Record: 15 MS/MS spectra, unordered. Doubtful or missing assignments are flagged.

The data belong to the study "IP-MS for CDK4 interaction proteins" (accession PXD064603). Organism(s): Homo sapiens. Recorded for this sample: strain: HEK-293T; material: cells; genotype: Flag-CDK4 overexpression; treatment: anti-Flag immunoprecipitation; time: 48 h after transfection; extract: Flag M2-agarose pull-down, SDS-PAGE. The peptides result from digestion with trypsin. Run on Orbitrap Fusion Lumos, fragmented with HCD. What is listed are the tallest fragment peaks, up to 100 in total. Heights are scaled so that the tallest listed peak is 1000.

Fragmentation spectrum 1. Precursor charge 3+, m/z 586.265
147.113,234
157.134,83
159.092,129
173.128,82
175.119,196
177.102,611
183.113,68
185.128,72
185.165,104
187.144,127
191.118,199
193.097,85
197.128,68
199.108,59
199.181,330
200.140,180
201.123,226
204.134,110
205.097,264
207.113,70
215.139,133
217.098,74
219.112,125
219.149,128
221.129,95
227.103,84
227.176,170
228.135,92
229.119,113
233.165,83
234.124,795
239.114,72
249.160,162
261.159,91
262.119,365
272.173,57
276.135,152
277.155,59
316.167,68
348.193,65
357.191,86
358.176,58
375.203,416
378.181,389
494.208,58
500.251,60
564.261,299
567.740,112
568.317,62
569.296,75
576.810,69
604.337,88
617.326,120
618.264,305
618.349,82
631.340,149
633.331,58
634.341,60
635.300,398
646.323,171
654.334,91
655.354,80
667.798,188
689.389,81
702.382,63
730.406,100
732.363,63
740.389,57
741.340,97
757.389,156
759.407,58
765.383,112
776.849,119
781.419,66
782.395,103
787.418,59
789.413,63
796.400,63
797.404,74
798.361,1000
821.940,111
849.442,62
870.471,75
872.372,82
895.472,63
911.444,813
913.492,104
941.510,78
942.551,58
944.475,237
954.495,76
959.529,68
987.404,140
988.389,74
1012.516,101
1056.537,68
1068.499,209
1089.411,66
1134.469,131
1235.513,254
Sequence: GFAFVTFDDH[+57.0215]DSVDK
Estimated confidence: very low, 25%
Close rivals: GFAFVTFDD[+57.0215]HDSVDK (very low, 15%); GFAFVTFDDHD[+57.0215]SVDK (very low, 15%); GFAFVTFDDHDSVD[+57.0215]K (very low, 15%); other (very low, 30%)
Labelled peaks for the leading candidate: 147.113 -> y1, 177.102 -> a2, 205.097 -> b2, 276.135 -> b3, 494.208 -> y8^2, 567.740 -> y9^2, 618.264 -> y10^2, 667.798 -> y11^2, 776.849 -> y13^2, 872.372 -> y7, 987.404 -> y8, 1134.469 -> y9, 1235.513 -> y10

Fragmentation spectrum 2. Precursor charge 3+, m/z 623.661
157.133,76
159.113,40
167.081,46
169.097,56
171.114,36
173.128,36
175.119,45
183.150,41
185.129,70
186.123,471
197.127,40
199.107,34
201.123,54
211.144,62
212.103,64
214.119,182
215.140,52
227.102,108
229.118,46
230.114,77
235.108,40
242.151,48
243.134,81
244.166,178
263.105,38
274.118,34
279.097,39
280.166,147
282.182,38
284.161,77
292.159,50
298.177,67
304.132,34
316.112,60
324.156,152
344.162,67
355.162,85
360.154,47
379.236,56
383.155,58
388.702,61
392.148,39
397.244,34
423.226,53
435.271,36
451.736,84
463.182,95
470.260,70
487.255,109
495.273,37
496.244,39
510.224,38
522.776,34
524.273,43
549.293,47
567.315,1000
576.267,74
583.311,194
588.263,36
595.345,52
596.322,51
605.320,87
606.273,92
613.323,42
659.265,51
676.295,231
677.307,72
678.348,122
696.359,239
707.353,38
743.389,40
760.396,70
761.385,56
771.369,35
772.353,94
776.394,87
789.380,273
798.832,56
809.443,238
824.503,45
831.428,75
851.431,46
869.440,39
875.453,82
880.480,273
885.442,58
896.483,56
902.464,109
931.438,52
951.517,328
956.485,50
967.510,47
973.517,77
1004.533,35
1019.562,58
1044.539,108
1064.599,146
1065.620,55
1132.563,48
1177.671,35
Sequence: no confident match

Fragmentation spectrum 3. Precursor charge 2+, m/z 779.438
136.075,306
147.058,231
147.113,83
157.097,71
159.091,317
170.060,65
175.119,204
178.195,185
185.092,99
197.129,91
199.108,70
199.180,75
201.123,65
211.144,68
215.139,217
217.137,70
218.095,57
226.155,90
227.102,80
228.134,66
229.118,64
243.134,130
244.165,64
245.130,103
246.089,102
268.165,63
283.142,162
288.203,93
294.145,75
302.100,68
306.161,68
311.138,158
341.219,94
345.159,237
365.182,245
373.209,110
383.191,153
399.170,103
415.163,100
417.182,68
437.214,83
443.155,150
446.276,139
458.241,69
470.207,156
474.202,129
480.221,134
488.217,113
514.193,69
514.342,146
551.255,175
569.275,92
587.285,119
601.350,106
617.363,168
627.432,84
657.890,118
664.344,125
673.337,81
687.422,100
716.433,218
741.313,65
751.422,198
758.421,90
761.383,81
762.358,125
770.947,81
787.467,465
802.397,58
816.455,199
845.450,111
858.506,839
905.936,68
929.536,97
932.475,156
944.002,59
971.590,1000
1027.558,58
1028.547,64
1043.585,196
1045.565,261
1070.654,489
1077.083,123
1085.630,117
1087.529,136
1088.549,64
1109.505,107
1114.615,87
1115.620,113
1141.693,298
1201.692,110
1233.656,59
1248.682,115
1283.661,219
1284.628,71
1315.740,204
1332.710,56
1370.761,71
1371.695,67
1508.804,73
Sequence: EIC[+71.0371]AVLAAVTEVIR
Estimated confidence: high, 90%
Labelled peaks: 175.119 -> y1, 215.139 -> a2, 243.134 -> b2, 288.203 -> y2, 345.159 -> int C[+71.0371]AV, 399.170 -> b3-H2O, 417.182 -> b3, 458.241 -> int IC[+71.0371]AV, 470.207 -> b4-H2O, 488.217 -> b4, 569.275 -> b5-H2O, 587.285 -> b5, 617.363 -> y5, 716.433 -> y6, 787.467 -> y7, 858.506 -> y8, 971.590 -> y9, 1070.654 -> y10, 1141.693 -> y11, 1315.740 -> y12

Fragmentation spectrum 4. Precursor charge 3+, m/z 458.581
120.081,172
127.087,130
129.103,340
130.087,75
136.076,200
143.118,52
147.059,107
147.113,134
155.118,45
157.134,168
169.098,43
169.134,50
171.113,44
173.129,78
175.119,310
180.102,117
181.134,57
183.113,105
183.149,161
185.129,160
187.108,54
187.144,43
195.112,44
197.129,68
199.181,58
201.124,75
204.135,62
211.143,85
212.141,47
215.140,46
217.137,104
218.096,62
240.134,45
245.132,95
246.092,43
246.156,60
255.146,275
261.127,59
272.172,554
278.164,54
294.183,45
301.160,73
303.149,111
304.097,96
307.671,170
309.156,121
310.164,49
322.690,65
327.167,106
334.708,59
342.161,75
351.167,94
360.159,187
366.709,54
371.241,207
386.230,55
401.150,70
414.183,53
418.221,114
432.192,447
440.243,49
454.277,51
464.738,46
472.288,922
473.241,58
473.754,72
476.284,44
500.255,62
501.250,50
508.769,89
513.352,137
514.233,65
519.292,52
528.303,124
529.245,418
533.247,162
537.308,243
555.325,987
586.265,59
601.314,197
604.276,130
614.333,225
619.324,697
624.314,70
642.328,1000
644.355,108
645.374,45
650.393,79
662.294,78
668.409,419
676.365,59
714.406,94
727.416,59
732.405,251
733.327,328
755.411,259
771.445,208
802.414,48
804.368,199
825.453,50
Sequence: KC[+71.0371]EPIIM[+15.9949]TVPR
Estimated confidence: moderate, 75%
Close rivals: other (very low, 25%)
Labelled peaks: 169.134 -> int VP-CO, 173.129 -> int TV-CO, 175.119 -> y1, 183.113 -> int TV-H2O, 183.149 -> int PI-CO, 197.129 -> int VP, 201.124 -> int TV, 211.143 -> int PI, 255.146 -> y2-NH3, 261.127 -> int IM[+15.9949], 272.172 -> y2, 278.164 -> y5-CH4SO^2, 301.160 -> y5-H2O^2, 303.149 -> b2, 304.097 -> int C[+71.0371]E, 310.164 -> y5^2, 334.708 -> y6-CH4SO^2, 366.709 -> y6^2, 371.241 -> y3, 401.150 -> int C[+71.0371]EP, 414.183 -> b3-H2O, 432.192 -> b3, 454.277 -> y4-H2O, 472.288 -> y4, 501.250 -> a4, 514.233 -> int C[+71.0371]EPI, 529.245 -> b4, 555.325 -> y5-CH4SO, 601.314 -> y5-H2O, 614.333 -> a5, 619.324 -> y5, 624.314 -> b5-H2O, 642.328 -> b5, 668.409 -> y6-CH4SO, 727.416 -> a6, 732.405 -> y6, 755.411 -> b6

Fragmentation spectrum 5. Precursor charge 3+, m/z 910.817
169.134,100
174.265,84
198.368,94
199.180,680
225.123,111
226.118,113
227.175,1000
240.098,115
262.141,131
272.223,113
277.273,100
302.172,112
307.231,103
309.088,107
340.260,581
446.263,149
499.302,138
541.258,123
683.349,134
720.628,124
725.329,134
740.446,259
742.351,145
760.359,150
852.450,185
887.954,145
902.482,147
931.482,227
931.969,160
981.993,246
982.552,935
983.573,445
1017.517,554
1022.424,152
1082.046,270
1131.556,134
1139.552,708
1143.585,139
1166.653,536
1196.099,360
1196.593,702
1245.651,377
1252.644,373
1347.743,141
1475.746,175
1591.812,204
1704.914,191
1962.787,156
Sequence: ILLLDEATSALDTES[+27.9949]EKTVQVALDK
Estimated confidence: low, 55%
Close rivals: ILLLDEATSALDTESEKT[+27.9949]VQVALDK (very low, 30%); other (very low, 15%)
Labelled peaks for the leading candidate: 199.180 -> a2, 227.175 -> b2, 262.141 -> y2, 340.260 -> b3, 446.263 -> y4, 852.450 -> y15^2, 887.954 -> y16^2, 931.482 -> y17^2, 981.993 -> y18^2, 983.573 -> y9-H2O, 1017.517 -> y19^2, 1082.046 -> y20^2, 1139.552 -> y21^2, 1196.099 -> y22^2, 1196.593 -> y22^2 M+1, 1245.651 -> y11, 1252.644 -> y23^2, 1475.746 -> y13

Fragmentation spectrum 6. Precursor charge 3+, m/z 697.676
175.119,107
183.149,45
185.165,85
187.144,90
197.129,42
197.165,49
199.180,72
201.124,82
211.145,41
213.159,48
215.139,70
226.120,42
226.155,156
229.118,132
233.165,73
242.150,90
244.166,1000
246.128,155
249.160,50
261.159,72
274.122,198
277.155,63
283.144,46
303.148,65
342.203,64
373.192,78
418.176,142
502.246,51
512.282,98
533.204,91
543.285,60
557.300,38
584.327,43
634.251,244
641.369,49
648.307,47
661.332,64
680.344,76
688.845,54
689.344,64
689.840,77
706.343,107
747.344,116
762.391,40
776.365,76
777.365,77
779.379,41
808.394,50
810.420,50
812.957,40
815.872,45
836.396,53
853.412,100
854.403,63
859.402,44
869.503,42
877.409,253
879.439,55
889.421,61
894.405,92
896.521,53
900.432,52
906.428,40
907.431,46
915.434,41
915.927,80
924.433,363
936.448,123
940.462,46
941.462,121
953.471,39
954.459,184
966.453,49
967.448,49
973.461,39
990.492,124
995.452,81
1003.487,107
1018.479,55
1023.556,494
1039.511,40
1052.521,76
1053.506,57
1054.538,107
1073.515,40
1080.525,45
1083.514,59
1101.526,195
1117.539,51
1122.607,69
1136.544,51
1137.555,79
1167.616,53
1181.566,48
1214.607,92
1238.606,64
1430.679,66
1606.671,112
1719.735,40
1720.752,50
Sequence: KIGDEYFTFITDC[+57.0215]KD[+14.0157]PK
Estimated confidence: low, 60%
Close rivals: KIGDEYFTFITDC[+57.0215]K[+14.0157]DPK (very low, 30%); other (very low, 10%)
Labelled peaks for the leading candidate: 226.155 -> y2-H2O, 242.150 -> y4-H2O^2, 244.166 -> y2, 418.176 -> int C[+57.0215]KD[+14.0157], 533.204 -> int DC[+57.0215]KD[+14.0157], 543.285 -> b5, 661.332 -> y5, 706.343 -> b6, 776.365 -> y6, 777.365 -> y6 M+1, 836.396 -> b7-NH3, 853.412 -> b7, 859.402 -> y7-H2O, 877.409 -> y7, 915.434 -> b15-H2O^2, 915.927 -> b15-NH3^2, 924.433 -> b15^2, 936.448 -> b8-H2O, 954.459 -> b8, 973.461 -> y8-NH3, 990.492 -> y8, 1083.514 -> b9-H2O, 1101.526 -> b9, 1137.555 -> y9, 1214.607 -> b10, 1238.606 -> y10, 1430.679 -> b12

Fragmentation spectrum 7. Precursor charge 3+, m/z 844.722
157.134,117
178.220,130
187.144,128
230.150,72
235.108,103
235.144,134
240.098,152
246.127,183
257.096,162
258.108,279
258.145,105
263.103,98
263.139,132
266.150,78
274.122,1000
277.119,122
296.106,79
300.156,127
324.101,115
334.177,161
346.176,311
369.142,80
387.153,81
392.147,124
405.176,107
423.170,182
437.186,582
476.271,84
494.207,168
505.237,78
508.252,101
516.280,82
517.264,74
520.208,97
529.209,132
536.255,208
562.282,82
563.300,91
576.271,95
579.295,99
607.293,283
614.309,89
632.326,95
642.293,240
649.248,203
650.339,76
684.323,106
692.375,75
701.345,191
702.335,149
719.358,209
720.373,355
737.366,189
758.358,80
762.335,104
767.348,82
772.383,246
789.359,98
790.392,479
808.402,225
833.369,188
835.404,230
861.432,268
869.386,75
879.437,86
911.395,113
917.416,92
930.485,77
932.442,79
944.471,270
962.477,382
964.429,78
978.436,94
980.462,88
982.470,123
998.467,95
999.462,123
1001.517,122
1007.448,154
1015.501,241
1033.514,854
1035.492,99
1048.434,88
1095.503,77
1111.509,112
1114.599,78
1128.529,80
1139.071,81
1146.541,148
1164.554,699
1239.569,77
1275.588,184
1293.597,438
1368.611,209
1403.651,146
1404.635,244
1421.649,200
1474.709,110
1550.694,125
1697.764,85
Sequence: no peptide assigned

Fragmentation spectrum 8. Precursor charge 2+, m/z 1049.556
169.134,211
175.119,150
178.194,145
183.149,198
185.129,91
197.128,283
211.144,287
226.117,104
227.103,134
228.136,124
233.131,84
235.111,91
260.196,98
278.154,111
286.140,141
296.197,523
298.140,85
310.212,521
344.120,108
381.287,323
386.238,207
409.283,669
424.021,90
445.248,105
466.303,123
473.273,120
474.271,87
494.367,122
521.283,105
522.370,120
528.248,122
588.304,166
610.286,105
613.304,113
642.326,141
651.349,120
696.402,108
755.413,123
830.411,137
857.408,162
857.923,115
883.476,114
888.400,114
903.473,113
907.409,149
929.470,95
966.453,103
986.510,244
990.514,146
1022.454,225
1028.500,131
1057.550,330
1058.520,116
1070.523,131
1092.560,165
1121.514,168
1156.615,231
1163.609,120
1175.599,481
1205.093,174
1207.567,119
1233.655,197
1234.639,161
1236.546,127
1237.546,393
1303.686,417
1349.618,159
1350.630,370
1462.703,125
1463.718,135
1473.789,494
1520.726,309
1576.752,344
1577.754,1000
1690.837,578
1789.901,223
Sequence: LPVVIGGLLDVDC[+57.0215]SED[+57.0215]VIK
Estimated confidence: low, 40%
Close rivals: LPVVIGGLLDVDC[+57.0215]SE[+57.0215]DVIK (very low, 30%); other (very low, 30%)
Labelled peaks for the leading candidate: 183.149 -> a2, 211.144 -> b2, 228.136 -> int IGG, 260.196 -> y2, 296.197 -> int PVV, 310.212 -> b3, 381.287 -> a4, 409.283 -> b4, 466.303 -> int PVVIG, 494.367 -> a5, 522.370 -> b5, 907.409 -> y7, 1022.454 -> y8, 1121.514 -> y9, 1236.546 -> y10, 1349.618 -> y11, 1462.703 -> y12, 1463.718 -> y12 M+1, 1576.752 -> y14

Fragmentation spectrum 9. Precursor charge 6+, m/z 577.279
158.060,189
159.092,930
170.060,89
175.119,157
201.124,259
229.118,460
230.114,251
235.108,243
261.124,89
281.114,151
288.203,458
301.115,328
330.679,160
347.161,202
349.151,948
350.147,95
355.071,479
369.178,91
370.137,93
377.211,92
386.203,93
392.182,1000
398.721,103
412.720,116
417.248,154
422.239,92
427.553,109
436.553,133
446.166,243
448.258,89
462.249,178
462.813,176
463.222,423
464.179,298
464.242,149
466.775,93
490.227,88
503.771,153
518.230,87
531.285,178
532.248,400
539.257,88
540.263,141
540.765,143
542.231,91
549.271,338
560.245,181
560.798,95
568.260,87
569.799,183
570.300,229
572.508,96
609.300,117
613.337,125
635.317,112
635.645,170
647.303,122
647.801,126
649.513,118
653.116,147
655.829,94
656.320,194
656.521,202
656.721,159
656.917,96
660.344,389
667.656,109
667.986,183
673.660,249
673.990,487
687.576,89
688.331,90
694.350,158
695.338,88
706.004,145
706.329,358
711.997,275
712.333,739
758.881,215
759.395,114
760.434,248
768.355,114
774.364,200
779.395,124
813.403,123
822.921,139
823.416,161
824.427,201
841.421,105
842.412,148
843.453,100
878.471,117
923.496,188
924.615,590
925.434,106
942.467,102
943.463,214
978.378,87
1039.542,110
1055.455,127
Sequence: YPIEHGIITNWDDMEKIWHHTFYN[+0.9840]ELR
Estimated confidence: moderate, 65%
Close rivals: other (very low, 35%)
Labelled peaks: 159.092 -> immonium W, 175.119 -> y1, 261.124 -> b2, 288.203 -> y2, 417.248 -> y3, 462.249 -> b8^2, 463.222 -> y7-H2O^2, 503.771 -> b9-H2O^2, 532.248 -> y8-NH3^2, 540.765 -> y8^2, 560.798 -> b10-H2O^2, 569.799 -> b10^2, 570.300 -> b10^2 M+1, 609.300 -> y9^2, 635.645 -> y14^3, 673.990 -> y15^3, 695.338 -> y5, 712.333 -> y16^3, 758.881 -> y11^2, 774.364 -> y17^3, 822.921 -> y12^2, 823.416 -> y12^2 M+1, 842.412 -> y6, 923.496 -> b8, 925.434 -> y7-H2O, 943.463 -> y7

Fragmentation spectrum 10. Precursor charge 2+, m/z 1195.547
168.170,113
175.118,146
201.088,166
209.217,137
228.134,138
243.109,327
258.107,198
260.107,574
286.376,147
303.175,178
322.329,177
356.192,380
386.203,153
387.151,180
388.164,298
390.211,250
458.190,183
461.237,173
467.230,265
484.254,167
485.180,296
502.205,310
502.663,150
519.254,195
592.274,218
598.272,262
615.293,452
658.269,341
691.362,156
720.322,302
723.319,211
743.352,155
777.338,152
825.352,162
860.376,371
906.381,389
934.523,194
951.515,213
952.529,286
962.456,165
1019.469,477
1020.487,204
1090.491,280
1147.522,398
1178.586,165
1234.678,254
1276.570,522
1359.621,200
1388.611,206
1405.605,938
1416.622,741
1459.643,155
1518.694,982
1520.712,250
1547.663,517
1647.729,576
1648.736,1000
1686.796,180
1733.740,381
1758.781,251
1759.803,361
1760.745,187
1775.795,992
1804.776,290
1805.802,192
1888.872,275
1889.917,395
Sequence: unidentified

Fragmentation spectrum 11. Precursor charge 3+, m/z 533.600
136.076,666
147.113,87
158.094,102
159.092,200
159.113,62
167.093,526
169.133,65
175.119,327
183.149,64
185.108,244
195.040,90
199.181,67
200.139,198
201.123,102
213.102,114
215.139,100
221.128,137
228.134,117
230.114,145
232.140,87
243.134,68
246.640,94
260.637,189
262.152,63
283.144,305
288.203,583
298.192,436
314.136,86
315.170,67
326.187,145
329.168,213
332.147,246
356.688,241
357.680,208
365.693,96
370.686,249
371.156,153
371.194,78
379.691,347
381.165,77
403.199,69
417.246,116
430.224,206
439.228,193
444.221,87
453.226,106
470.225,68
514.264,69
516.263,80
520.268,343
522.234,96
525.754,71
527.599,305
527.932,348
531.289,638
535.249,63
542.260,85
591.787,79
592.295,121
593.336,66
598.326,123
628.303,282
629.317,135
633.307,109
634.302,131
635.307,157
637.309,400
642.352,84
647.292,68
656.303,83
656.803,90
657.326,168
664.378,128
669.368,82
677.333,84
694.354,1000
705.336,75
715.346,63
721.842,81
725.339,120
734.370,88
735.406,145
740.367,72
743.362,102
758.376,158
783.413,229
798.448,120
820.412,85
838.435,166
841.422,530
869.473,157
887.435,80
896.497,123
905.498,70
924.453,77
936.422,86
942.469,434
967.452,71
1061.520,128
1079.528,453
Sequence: [+57.0215]-IWYHTFYNELR
Estimated confidence: low, 55%
Close rivals: IWYH[+57.0215]TFYNELR (very low, 10%); other (very low, 35%)
Labelled peaks for the leading candidate: 136.076 -> immonium Y, 158.094 -> y1-NH3, 159.092 -> immonium W, 175.119 -> y1, 215.139 -> int EL-CO, 243.134 -> int EL, 288.203 -> y2, 417.246 -> y3, 444.221 -> b6-H2O^2, 453.226 -> b6^2, 514.264 -> y4-NH3, 527.599 -> p-H2O^3, 527.932 -> p-H2O^3 M+1, 531.289 -> y4, 647.292 -> b9-H2O^2, 677.333 -> y5-NH3, 694.354 -> y5, 841.422 -> y6, 924.453 -> y7-H2O, 942.469 -> y7, 1061.520 -> y8-H2O, 1079.528 -> y8

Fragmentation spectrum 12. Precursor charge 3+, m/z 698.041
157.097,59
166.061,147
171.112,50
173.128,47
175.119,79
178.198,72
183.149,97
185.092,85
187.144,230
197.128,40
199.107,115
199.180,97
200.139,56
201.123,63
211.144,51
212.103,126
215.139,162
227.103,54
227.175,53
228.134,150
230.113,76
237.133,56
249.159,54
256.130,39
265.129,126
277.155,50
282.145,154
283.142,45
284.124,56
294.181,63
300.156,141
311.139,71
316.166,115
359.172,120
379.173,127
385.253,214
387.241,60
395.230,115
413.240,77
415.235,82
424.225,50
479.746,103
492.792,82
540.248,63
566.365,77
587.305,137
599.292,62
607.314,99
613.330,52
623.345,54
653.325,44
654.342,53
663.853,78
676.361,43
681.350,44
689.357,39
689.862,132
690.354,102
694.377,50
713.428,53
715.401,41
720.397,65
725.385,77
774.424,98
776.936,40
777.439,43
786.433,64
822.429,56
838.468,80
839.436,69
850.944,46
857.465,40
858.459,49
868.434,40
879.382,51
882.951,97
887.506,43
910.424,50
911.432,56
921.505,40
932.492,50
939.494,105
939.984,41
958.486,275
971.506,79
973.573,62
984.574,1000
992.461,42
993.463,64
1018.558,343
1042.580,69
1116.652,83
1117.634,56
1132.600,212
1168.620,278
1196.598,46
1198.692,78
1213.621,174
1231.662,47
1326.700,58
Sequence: [+57.0215]-ATFYLLIGNANAAKPDLDK
Estimated confidence: moderate, 65%
Close rivals: other (very low, 35%)
Labelled peaks: 212.103 -> b2-H2O, 230.113 -> b2, 359.172 -> b3-H2O, 540.248 -> b4, 587.305 -> y5, 607.314 -> y12^2, 653.325 -> b5, 663.853 -> y13^2, 715.401 -> y6, 720.397 -> y14^2, 776.936 -> y15^2, 777.439 -> y15^2 M+1, 786.433 -> y7, 850.944 -> b16-NH3^2, 857.465 -> y8, 858.459 -> y16^2, 971.506 -> y9, 1196.598 -> y12-NH3, 1213.621 -> y12, 1326.700 -> y13

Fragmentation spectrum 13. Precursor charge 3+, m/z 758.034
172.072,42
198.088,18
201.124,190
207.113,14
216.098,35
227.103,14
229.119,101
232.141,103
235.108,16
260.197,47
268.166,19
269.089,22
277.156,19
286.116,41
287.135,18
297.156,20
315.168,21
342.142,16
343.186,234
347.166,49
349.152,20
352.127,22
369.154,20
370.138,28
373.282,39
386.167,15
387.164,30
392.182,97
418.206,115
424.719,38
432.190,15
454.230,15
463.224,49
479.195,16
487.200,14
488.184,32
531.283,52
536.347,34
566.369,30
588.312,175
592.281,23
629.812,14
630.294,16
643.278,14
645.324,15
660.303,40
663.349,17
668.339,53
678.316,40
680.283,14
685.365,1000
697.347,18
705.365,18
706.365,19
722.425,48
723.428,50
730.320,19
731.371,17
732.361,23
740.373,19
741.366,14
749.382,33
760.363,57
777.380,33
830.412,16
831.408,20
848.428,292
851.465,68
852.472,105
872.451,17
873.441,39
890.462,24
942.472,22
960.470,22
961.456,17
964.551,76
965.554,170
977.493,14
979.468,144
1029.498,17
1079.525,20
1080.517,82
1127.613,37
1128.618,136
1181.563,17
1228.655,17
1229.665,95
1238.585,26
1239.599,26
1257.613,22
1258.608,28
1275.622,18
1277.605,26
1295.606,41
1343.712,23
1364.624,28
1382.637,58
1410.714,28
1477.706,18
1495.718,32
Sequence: DLYANTVLSGGTTMYPGIAD[+57.0215]R
Estimated confidence: low, 40%
Close rivals: other (low, 60%)
Labelled peaks: 198.088 -> int NT-H2O, 201.124 -> a2, 207.113 -> int YA-CO, 216.098 -> int NT, 229.119 -> b2, 235.108 -> int YA, 268.166 -> int PGI, 277.156 -> int LY, 287.135 -> int ANT, 297.156 -> int NTV-H2O, 315.168 -> int NTV, 343.186 -> y6^2, 347.166 -> y2, 349.152 -> int YAN, 392.182 -> b3, 418.206 -> y3, 424.719 -> y7^2, 463.224 -> b4, 531.283 -> y4, 588.312 -> y5, 660.303 -> b6-H2O, 668.339 -> y6-NH3, 678.316 -> b6, 685.365 -> y6, 749.382 -> a7, 777.380 -> b7, 830.412 -> y7-H2O, 831.408 -> y7-NH3, 848.428 -> y7, 872.451 -> b8-H2O, 873.441 -> b8-NH3, 890.462 -> b8, 960.470 -> b9-NH3, 961.456 -> y8-H2O, 977.493 -> b9, 979.468 -> y8, 1080.517 -> y9, 1181.563 -> y10, 1238.585 -> y11, 1239.599 -> y11 M+1, 1275.622 -> b13-H2O, 1277.605 -> y12-H2O, 1295.606 -> y12, 1364.624 -> y13-H2O, 1382.637 -> y13, 1477.706 -> y14-H2O, 1495.718 -> y14

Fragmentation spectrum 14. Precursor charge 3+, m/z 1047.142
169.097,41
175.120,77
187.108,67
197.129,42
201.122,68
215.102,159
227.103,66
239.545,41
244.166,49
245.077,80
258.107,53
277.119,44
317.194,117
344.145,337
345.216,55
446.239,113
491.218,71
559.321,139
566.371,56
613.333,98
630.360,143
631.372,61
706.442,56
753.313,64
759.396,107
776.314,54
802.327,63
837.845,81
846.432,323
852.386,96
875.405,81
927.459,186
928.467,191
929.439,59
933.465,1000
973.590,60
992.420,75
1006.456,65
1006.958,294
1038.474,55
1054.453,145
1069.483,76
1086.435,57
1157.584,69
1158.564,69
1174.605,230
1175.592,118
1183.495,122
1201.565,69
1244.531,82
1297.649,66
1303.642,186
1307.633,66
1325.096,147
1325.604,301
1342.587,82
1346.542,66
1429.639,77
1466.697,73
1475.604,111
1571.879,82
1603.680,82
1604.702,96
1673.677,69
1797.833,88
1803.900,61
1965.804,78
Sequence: VDEFPLC[+57.0215]GH[+57.0215]MVSDEYEQLSSEALEAAR
Estimated confidence: low, 50%
Close rivals: VDEFPLC[+57.0215]GHM[+57.0215]VSDEYEQLSSEALEAAR (very low, 20%); other (very low, 30%)
Labelled peaks for the leading candidate: 175.120 -> y1, 187.108 -> a2, 201.122 -> int LS, 215.102 -> b2, 245.077 -> int DE, 258.107 -> int EQ, 277.119 -> int EF, 317.194 -> y3, 344.145 -> b3, 446.239 -> y4, 491.218 -> b4, 559.321 -> y5, 613.333 -> y6-NH3, 630.360 -> y6, 753.313 -> int PLC[+57.0215]GH[+57.0215]M, 759.396 -> y7, 846.432 -> y8, 933.465 -> y9, 1157.584 -> y11-NH3, 1174.605 -> y11, 1303.642 -> y12, 1325.096 -> y23^2, 1325.604 -> y23^2 M+1, 1342.587 -> b11, 1429.639 -> b12, 1466.697 -> y13, 1673.677 -> b14, 1797.833 -> y16, 1965.804 -> b16

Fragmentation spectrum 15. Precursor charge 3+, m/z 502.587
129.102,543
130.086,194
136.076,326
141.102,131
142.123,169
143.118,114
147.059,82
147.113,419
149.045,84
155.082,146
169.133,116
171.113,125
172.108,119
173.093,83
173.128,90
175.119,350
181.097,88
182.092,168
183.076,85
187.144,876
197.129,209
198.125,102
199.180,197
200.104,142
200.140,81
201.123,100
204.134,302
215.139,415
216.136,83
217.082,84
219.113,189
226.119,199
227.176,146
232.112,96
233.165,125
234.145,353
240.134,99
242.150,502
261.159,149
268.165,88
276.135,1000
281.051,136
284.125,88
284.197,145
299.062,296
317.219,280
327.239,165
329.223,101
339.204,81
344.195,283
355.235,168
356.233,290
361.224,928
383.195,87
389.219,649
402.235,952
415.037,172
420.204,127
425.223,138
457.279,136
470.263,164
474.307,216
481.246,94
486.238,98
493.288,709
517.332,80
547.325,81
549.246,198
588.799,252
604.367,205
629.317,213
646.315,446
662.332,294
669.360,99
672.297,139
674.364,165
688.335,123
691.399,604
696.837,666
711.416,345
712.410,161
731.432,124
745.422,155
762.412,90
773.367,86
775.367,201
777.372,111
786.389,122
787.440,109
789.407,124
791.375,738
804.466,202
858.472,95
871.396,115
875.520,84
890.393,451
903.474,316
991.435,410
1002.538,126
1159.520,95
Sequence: unknown